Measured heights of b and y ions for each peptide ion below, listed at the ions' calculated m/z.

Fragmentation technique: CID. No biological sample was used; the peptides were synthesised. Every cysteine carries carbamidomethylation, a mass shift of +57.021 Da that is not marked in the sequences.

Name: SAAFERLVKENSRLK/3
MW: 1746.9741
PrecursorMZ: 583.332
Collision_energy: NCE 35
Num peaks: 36
230.1135 4 b3
252.1686 1 y4 2+
260.1969 1 y2
309.1901 3 y5 2+
331.6665 1 b6 2+
373.7114 4 y6 2+
377.1819 1 b4
388.2085 5 b7 2+
416.2980 2 y3
437.7427 12 b8 2+
437.7589 12 y7 2+
487.2931 6 y8 2+
503.3300 9 y4
506.2245 1 b5
543.8351 2 y9 2+
566.3115 21 b10 2+
617.3729 17 y5
621.8857 21 y10 2+
623.3329 7 b11 2+
662.3256 4 b6
666.8489 2 b12 2+
686.4070 18 y11 2+
744.8995 4 b13 2+
746.4155 26 y6
759.9412 49 y12 2+
775.4097 9 b7
795.4597 100 y13 2+
801.4415 8 b14 2+
830.9783 7 y14 2+
874.4781 29 b8
874.5105 29 y7
973.5789 2 y8
1002.5731 5 b9
1086.6630 1 y9
1131.6157 1 b10
1245.6586 1 b11

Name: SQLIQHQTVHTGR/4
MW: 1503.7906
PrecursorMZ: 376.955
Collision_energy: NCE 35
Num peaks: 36
157.4205 1 y4 3+
167.0977 1 y3 2+
175.1190 1 y1
216.0979 12 b2
224.1259 1 y6 3+
232.1404 1 y2
235.6271 1 y4 2+
266.8121 1 y7 3+
285.1613 1 y5 2+
312.4984 1 y8 3+
329.1819 2 b3
333.1881 1 y3
335.6852 1 y6 2+
354.1954 1 b6 2+
355.1846 3 y9 3+
392.8793 12 y10 3+
399.7145 1 y7 2+
418.2247 1 b7 2+
425.2264 14 b11 3+
430.5739 100 y11 3+
442.2660 1 b4
468.2439 14 y8 2+
470.2470 1 y4
473.2601 2 y12 3+
518.2827 1 b9 2+
532.2732 3 y9 2+
569.3154 1 y5
570.3246 1 b5
586.8122 1 b10 2+
588.8152 1 y10 2+
637.3360 1 b11 2+
645.3573 1 y11 2+
670.3631 1 y6
707.3835 1 b6
709.3866 1 y12 2+
798.4217 1 y7

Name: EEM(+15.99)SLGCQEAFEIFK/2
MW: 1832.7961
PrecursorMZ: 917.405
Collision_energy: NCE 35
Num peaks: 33
259.0925 1 b2
294.1812 6 y2
406.1279 2 b3
407.2653 6 y3
442.2316 1 y7 2+
493.1599 1 b4
506.2609 1 y8 2+
536.3079 11 y4
586.2762 1 y9 2+
606.2440 6 b5
614.7870 1 y10 2+
663.2654 1 b6
671.3290 1 y11 2+
683.3763 11 y5
714.8450 2 y12 2+
754.4134 11 y6
788.3627 12 y13 2+
823.2961 2 b7
852.8840 1 y14 2+
883.4560 9 y7
951.3547 2 b8
1011.5146 10 y8
1080.3972 3 b9
1151.4343 3 b10
1171.5452 14 y9
1228.5667 100 y10
1298.5028 4 b11
1341.6508 8 y11
1427.5454 4 b12
1428.6827 11 y12
1540.6294 7 b13
1575.7181 1 y13
1687.6979 3 b14

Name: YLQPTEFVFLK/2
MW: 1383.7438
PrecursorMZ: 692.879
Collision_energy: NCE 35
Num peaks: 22
260.1969 2 y2
277.1547 10 b2
405.2133 23 b3
407.2653 6 y3
442.2498 2 y7 2+
490.7762 1 y8 2+
502.2660 1 b4
506.3337 3 y4
554.8055 28 y9 2+
603.3137 1 b5
611.3475 1 y10 2+
653.4021 5 y5
732.3563 1 b6
782.4447 1 y6
879.4247 1 b7
883.4924 2 y7
978.4931 2 b8
980.5452 100 y8
1108.6038 17 y9
1125.5615 1 b9
1221.6877 1 y10
1238.6456 2 b10

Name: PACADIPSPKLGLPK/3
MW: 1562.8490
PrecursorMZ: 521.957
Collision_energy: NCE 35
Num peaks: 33
169.0972 7 b2
179.1284 1 y3 2+
244.1656 9 y2
264.1812 1 y5 2+
328.2287 1 y6 2+
329.1278 8 b3
357.2496 2 y3
376.7551 18 y7 2+
400.1649 4 b4
414.2711 4 y4
420.2711 7 y8 2+
468.7975 20 y9 2+
515.1918 48 b5
525.3395 3 y10 2+
527.3552 1 y5
582.8530 15 y11 2+
604.3106 3 b12 2+
618.3715 28 y12 2+
628.2759 12 b6
655.4501 2 y6
660.8527 4 b13 2+
698.3868 100 y13 2+
709.3790 3 b14 2+
725.3287 4 b7
733.9054 41 y14 2+
752.5029 15 y7
812.3607 4 b8
839.5349 7 y8
936.5877 13 y9
1037.5084 1 b10
1049.6718 1 y10
1164.6987 1 y11
1235.7358 1 y12

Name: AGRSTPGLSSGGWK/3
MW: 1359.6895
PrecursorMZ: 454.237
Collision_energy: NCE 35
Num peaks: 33
129.0659 1 b2
143.0871 1 b3 2+
147.1128 1 y1
237.1270 1 b5 2+
267.6372 4 y5 2+
285.6534 8 b6 2+
311.1532 20 y6 2+
314.1641 7 b7 2+
333.1921 1 y2
367.6952 10 y7 2+
370.7061 100 b8 2+
390.2136 5 y3
396.2060 4 y8 2+
414.2221 46 b9 2+
444.7323 23 y9 2+
447.2350 28 y4
473.2467 15 b5
486.2489 4 b11 2+
495.2562 1 y10 2+
514.7596 1 b12 2+
534.2671 33 y5
538.7722 1 y11 2+
607.7993 2 b13 2+
616.8228 1 y12 2+
621.2991 64 y6
627.3209 14 b7
645.3335 1 y13 2+
734.3832 3 y7
740.4050 15 b8
791.4046 4 y8
827.4370 1 b9
888.4574 1 y9
1028.5120 1 b12

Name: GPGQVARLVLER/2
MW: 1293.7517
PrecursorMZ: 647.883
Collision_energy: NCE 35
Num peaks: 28
212.1030 3 b3
304.1616 16 y2
333.6877 1 b7 2+
340.1616 9 b4
390.2298 2 b8 2+
393.2532 2 y6 2+
417.2456 15 y3
439.2299 4 b5
439.7640 4 b9 2+
478.3060 6 y8 2+
496.3060 2 b10 2+
510.2671 3 b6
516.3140 12 y4
542.3353 8 y9 2+
560.8273 5 b11 2+
570.8460 12 y10 2+
619.3724 14 y11 2+
629.3981 38 y5
666.3682 10 b7
779.4523 9 b8
785.4992 2 y6
856.5363 2 y7
878.5207 34 b9
955.6047 1 y8
991.6047 33 b10
1083.6633 1 y9
1120.6473 100 b11
1140.6848 1 y10

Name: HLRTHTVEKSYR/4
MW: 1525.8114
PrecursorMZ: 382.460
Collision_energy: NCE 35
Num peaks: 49
126.0788 1 b2 2+
169.5948 1 y2 2+
170.1045 1 b4 3+
175.1190 11 y1
185.1079 1 y4 3+
204.1293 15 b3 2+
213.1108 20 y3 2+
215.7908 1 b5 3+
228.1221 1 y5 3+
249.4734 2 b6 3+
251.1503 7 b2
254.6532 2 b4 2+
261.1450 1 y6 3+
277.1583 11 y4 2+
282.4962 1 b7 3+
294.8275 1 y7 3+
323.1826 12 b5 2+
325.5104 8 b8 3+
338.1823 41 y2
340.5138 2 y8 3+
341.6796 4 y5 2+
368.2087 14 b9 3+
373.7065 85 b6 2+
374.1964 85 y9 3+
391.2138 19 y6 2+
397.2194 11 b10 3+
407.2514 19 b3
423.2407 36 b7 2+
425.2143 100 y3
426.2301 30 y10 3+
441.7376 4 y7 2+
451.5739 8 b11 3+
463.9247 37 y11 3+
487.7620 72 b8 2+
508.2990 3 b4
510.2671 2 y8 2+
551.8094 45 b9 2+
553.3093 20 y4
560.7909 1 y9 2+
595.3254 1 b10 2+
638.8415 1 y10 2+
645.3580 3 b5
682.3519 6 y5
695.3835 1 y11 2+
746.4056 1 b6
781.4203 1 y6
845.4741 2 b7
882.4680 1 y7
974.5167 1 b8

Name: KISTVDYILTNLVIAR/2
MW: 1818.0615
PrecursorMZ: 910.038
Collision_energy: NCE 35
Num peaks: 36
329.2183 1 b3
359.2401 7 y3
430.2660 2 b4
450.2873 1 y8 2+
458.3085 9 y4
517.3000 1 b9 2+
529.3344 11 b5
571.3926 7 y5
588.3610 2 y10 2+
624.8453 1 b11 2+
644.3614 30 b6
681.3874 2 b12 2+
685.4355 21 y6
695.4086 1 y12 2+
745.9325 2 y13 2+
786.4832 57 y7
787.4636 7 b14 2+
789.4485 6 y14 2+
807.4247 17 b7
845.9905 5 y15 2+
899.5673 64 y8
920.5088 15 b8
1012.6514 51 y9
1033.5928 23 b9
1134.6405 9 b10
1175.7147 82 y10
1248.6835 3 b11
1290.7416 100 y11
1361.7675 6 b12
1389.8101 20 y12
1460.8359 13 b13
1490.8577 12 y13
1573.9199 10 b14
1577.8898 43 y14
1644.9570 7 b15
1690.9738 10 y15

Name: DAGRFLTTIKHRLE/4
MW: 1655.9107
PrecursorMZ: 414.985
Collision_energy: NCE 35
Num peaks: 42
148.0604 1 y1
185.4397 1 y4 3+
187.0713 4 b2
209.1264 1 y3 2+
228.1380 1 y5 3+
244.0928 1 b3
261.1445 1 y2
274.1348 1 b5 2+
277.6559 2 y4 2+
299.5153 1 y7 3+
330.6768 2 b6 2+
333.1978 2 y8 3+
341.7034 1 y5 2+
368.5451 1 b10 3+
370.8925 1 y9 3+
398.2454 1 y6 2+
400.1939 4 b4
414.2314 1 b11 3+
417.2456 1 y3
419.9153 1 y10 3+
448.7693 4 y7 2+
466.2651 1 b12 3+
471.9490 1 y11 3+
488.2665 1 b9 2+
490.9562 100 y12 3+
499.2931 19 y8 2+
514.6352 7 y13 3+
547.2623 1 b5
552.3140 1 b10 2+
554.3045 1 y4
555.8351 1 y9 2+
629.3693 1 y10 2+
660.3464 1 b6
682.3995 1 y5
707.4199 1 y11 2+
755.4361 1 b13 2+
761.3940 1 b7
771.4492 1 y13 2+
795.4835 1 y6
862.4418 1 b8
975.5258 1 b9
997.5789 1 y8

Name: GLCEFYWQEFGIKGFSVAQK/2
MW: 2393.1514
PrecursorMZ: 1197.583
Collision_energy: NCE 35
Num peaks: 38
346.2085 11 y3
445.2769 9 y4
460.1860 7 b4
532.3090 25 y5
591.3375 4 y11 2+
607.2545 12 b5
679.3774 14 y6
736.3988 73 y7
770.3178 21 b6
829.8872 6 b13 2+
858.3979 4 b14 2+
864.4938 91 y8
894.4594 20 y15 2+
931.9322 3 b15 2+
956.3971 30 b7
967.9936 17 y16 2+
975.4482 4 b16 2+
977.5778 22 y9
1032.5149 26 y17 2+
1034.5994 100 y10
1060.5010 6 b18 2+
1084.4557 16 b8
1112.5303 47 y18 2+
1169.0723 13 y19 2+
1181.6677 76 y11
1213.4983 13 b9
1310.7103 73 y12
1360.5667 28 b10
1417.5881 17 b11
1438.7689 47 y13
1530.6722 43 b12
1624.8481 85 y14
1658.7672 6 b13
1715.7887 9 b14
1787.9115 27 y15
1862.8571 20 b15
1934.9800 12 y16
1949.8890 5 b16